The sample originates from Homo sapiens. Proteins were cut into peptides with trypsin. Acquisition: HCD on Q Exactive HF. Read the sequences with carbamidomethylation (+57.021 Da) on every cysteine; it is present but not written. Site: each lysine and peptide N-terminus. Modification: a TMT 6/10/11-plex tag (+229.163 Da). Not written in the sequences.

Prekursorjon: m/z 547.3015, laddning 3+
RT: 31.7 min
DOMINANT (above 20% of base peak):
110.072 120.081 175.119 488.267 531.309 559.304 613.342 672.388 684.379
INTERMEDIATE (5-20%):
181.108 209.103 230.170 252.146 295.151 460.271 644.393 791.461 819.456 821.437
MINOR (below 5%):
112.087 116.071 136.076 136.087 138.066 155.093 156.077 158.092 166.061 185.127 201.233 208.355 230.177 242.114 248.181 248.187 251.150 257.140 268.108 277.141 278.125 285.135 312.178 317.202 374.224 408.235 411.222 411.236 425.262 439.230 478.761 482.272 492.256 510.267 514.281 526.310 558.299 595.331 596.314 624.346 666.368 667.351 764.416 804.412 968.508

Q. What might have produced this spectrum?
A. SGNALFHASTLHR - very high

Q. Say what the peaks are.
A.
mz,ion
110.07,imm. H
112.09,imm. R-NH3
120.08,imm. F
158.09,y1-NH3
175.12,y1
181.11,internal HA-CO
185.13,internal AL
209.10,internal HA
230.17,cleaved tag
251.15,internal LH
257.14,internal FH-CO
285.14,internal FH
295.15,y2-NH3
312.18,y2
317.20,b1
374.22,b2
408.24,y3-NH3
411.22,y7^2+
425.26,y3
439.23,internal STLH
460.27,a3
478.76,b7^2+
488.27,b3
514.28,b8^2+
526.31,y4
531.31,a4
559.30,b4
595.33,y5-H2O
596.31,y5-NH3
613.34,y5
644.39,a5
666.37,y6-H2O
667.35,y6-NH3
672.39,b5
684.38,y6
791.46,a6
804.41,y7-NH3
819.46,b6
821.44,y7
968.51,y8

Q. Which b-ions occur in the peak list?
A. b1, b2, b3, b4, b5, b6, b7 and b8.

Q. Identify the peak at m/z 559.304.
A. The ion observed at m/z 559.304 is b4. It represents the first 4 residues (SGNA), charge 1+.